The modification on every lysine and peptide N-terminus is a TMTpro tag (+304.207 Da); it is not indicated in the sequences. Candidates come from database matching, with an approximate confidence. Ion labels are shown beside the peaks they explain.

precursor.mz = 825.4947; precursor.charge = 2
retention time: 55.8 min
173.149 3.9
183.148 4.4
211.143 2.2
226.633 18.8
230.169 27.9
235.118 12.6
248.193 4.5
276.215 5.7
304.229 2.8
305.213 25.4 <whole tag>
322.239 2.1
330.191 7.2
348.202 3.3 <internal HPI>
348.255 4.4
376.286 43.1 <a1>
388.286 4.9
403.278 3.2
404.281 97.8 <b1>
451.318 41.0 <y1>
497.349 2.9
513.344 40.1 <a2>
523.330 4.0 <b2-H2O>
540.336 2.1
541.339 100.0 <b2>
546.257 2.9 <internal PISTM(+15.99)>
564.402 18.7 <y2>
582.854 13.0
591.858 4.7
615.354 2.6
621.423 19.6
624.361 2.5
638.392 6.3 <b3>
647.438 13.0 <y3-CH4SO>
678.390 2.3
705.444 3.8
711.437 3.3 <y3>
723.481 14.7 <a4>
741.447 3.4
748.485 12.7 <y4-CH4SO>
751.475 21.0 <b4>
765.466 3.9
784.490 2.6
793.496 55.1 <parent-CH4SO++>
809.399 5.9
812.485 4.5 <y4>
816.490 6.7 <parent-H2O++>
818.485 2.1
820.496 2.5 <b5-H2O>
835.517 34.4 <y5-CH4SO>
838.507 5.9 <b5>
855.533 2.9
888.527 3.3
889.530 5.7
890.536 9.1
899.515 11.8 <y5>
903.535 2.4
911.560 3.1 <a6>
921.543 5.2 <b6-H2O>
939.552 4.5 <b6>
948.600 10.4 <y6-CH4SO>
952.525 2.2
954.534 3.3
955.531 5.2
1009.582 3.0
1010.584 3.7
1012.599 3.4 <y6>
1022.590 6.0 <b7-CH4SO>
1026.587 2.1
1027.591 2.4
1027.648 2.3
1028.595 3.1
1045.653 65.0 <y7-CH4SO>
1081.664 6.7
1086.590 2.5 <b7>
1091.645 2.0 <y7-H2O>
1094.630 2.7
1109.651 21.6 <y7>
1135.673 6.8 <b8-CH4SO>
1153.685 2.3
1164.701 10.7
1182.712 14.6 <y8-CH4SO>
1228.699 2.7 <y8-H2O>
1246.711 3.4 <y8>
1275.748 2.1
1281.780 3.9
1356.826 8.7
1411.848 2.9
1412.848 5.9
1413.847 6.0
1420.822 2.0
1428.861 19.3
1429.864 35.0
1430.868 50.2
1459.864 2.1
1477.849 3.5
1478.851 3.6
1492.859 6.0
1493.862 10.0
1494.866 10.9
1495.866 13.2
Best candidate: VHPISTM(+15.99)IK (prob. 99%)
Mass error: -5.0 ppm | Matched intensity: 62% | Cleavages seen: 8 of 8 | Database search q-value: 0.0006 | Neutral mass: 1648.975 Da

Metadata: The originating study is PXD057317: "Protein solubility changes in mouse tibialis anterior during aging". Sample organism: Mus musculus. The sample: material: tibialis anterior muscle; fraction: 30. Protease used: trypsin. The peptide ions were fragmented by HCD; the mass spectrometer was Orbitrap Exploris 480.